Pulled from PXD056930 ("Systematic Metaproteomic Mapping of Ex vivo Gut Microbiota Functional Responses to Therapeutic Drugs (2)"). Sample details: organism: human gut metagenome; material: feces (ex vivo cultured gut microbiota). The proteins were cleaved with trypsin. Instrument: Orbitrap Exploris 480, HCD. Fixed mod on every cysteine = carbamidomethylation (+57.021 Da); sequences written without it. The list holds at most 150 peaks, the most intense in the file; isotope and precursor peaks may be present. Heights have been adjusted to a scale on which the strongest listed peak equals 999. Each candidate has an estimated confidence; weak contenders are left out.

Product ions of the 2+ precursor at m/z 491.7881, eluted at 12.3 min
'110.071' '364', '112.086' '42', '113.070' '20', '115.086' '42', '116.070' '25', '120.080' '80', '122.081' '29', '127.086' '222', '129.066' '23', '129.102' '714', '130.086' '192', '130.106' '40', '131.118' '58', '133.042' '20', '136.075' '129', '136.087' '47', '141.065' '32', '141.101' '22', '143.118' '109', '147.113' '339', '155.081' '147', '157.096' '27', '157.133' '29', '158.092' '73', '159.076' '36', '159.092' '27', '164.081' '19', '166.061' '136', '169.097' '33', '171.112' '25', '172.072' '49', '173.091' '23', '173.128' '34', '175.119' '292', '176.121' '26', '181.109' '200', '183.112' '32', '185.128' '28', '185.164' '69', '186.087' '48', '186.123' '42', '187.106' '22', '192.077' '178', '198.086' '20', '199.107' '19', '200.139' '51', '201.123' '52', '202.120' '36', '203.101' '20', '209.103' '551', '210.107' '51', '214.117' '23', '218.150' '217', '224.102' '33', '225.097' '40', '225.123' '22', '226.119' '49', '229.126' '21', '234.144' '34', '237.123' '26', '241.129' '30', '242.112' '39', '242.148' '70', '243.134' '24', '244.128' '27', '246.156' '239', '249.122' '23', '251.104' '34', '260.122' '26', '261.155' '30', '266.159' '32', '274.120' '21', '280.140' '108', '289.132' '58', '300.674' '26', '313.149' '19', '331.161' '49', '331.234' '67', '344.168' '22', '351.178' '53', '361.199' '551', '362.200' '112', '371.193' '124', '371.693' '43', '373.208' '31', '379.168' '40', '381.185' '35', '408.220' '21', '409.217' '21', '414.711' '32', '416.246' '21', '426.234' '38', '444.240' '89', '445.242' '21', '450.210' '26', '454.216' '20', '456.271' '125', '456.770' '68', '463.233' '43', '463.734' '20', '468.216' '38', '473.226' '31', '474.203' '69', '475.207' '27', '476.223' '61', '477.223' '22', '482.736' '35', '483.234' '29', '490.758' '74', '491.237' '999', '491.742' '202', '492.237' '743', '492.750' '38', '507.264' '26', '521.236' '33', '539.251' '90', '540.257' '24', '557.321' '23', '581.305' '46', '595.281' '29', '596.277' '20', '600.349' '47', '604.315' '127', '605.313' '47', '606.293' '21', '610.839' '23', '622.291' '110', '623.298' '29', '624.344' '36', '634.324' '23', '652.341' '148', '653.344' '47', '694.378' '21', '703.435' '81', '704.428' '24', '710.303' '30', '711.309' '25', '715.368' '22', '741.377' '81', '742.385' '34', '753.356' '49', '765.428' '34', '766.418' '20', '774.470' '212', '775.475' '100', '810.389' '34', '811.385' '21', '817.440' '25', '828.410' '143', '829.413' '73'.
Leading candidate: AHASTALIAK, probability 99%
Modifications: none
Calculated mass: 981.5607 Da
Explained intensity: 33%
Neutral mass: 981.562 Da
Order taken from the database: S4-T5, A6-L7
Identified fragments: 110.071 (immonium H), 129.102 (y1-H2O), 130.086 (y1-NH3), 130.106 (y1-H2O isotope), 147.113 (y1), 181.109 (a2), 200.139 (y2-H2O), 201.123 (y2-NH3), 209.103 (b2), 210.107 (b2 isotope), 218.150 (y2), 242.112 (internal AST-H2O), 260.122 (internal AST), 280.140 (b3), 331.161 (internal ASTA), 331.234 (y3), 373.208 (internal STAL), 450.210 (b5-H2O), 456.271 (y9²⁺), 456.770 (y9²⁺ isotope), 468.216 (b5), 624.344 (a7), 634.324 (b7-H2O), 652.341 (b7), 653.344 (b7 isotope), 703.435 (y7), 765.428 (b8), 774.470 (y8), 775.475 (y8 isotope)